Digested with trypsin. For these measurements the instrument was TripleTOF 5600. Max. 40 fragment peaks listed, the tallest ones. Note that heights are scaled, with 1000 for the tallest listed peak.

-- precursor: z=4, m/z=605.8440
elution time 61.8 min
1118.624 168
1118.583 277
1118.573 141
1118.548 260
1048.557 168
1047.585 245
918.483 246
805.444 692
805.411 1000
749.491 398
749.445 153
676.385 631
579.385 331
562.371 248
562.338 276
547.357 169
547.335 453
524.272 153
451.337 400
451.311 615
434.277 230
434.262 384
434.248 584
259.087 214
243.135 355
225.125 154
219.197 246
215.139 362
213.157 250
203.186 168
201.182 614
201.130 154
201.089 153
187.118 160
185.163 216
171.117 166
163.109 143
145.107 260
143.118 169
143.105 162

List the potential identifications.
[iTRAQ8plex]-ELEELEAVLVELGLQK[iTRAQ8plex] (prob. 0.99)

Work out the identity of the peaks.
434.262 -> b1; 451.311 -> y1; 547.335 -> b2; 579.385 -> y2; 676.385 -> b3; 749.491 -> y4; 805.411 -> b4; 1118.583 -> b7

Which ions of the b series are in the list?
b1, b2, b3, b4 and b7.